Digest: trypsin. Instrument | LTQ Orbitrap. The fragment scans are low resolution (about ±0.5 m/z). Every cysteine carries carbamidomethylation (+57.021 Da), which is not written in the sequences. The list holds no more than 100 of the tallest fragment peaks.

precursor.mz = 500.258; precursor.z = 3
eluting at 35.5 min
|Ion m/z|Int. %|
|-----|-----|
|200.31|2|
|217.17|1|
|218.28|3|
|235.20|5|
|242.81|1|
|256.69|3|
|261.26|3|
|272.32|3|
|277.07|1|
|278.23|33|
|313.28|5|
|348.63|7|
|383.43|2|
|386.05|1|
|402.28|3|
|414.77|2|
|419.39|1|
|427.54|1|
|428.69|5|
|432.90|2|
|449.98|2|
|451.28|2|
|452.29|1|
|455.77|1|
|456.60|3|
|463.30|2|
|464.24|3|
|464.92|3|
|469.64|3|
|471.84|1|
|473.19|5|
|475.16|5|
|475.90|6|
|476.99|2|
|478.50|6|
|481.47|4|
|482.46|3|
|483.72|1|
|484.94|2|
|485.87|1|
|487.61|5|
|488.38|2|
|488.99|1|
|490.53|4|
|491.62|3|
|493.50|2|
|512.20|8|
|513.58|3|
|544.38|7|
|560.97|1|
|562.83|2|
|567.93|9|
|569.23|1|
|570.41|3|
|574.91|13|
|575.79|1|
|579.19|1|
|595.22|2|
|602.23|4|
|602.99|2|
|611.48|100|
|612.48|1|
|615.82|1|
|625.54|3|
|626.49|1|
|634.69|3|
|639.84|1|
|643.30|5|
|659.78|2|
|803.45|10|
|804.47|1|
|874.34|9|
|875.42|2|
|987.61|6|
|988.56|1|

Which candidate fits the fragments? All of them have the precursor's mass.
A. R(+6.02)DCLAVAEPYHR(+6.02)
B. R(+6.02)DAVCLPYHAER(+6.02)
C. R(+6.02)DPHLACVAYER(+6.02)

Answer: C
Matched b and y ions by option: 5 for A, 6 for B and 21 for C.

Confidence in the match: 99%
Annotation: 611.48 (y(10)^2+) | 278.23 (b(2)) | 803.45 (y(6)) | 874.34 (y(7)) | 512.20 (b(4)) | 544.38 (y(4)) | 478.50 (b(8)^2+) | 987.61 (y(8)) | 473.19 (y(3)) | 643.30 (y(5)) | 256.69 (b(4)^2+) | 562.83 (y(9)^2+) | 875.42 (y(7) iso1) | 804.47 (y(6) iso1) | 988.56 (y(8) iso1)